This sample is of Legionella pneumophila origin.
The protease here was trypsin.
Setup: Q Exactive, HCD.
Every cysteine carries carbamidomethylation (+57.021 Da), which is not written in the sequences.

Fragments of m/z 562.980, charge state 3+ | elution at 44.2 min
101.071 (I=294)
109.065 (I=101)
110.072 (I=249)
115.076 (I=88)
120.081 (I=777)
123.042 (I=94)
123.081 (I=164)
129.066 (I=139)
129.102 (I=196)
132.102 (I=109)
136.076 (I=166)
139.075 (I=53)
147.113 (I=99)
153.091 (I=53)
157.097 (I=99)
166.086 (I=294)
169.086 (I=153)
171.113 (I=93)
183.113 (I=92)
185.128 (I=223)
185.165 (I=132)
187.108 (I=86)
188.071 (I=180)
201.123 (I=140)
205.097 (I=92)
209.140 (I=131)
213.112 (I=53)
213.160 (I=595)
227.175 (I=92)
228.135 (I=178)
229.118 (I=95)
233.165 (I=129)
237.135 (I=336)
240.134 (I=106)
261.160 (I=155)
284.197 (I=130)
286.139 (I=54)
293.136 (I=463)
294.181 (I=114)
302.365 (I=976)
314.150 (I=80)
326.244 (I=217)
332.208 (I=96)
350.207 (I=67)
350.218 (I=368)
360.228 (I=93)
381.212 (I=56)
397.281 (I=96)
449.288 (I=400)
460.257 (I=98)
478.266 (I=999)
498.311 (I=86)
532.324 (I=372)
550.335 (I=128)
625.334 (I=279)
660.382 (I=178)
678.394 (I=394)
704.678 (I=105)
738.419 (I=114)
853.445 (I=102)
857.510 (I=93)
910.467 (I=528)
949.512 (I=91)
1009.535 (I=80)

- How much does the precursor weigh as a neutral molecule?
  In daltons, 1685.918, from (m/z − 1.00728) × 3.

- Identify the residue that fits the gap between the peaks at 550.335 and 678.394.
  Gap: 128.059 | Match: glutamine (Q) | Residue mass: 128.059

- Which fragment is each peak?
  y1 147.113, y2 294.181, y3 381.212, y4 478.266, y5 625.334, y6 738.419, y7 853.445, y8 910.467, y9 1009.535, b2 237.135, b3 350.218, b4 449.288, b5 550.335, b6 678.394, b9 949.512, y1-H2O 129.102, y4-H2O 460.257, b3-H2O 332.208, b5-H2O 532.324, b6-H2O 660.382, a2 209.140, internal VG 157.097, internal VT-H2O 183.113, internal VI-CO 185.165, internal VT 201.123, internal VI 213.160, internal QV 228.135, internal DL 229.118, internal LF-CO 233.165, internal LF 261.160, internal GDL 286.139, imm. Q 101.071, imm. H 110.072, imm. F 120.081

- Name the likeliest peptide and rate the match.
  HVIVTQVGDLFPSFK
Confidence in the match: 0.99

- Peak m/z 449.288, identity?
  Peak m/z 449.288 -> b4: the first 4 residues (HVIV), charge 1+.

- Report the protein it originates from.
  Long-chain-fatty-acid--CoA ligase (JBK99_01930, A0AAN5Q1R4), residues 146 to 160; the same sequence is also encoded elsewhere (other genes: 1).

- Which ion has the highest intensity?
  The identity of the m/z 478.266 peak is y4: the last 4 residues (PSFK), charge 1+.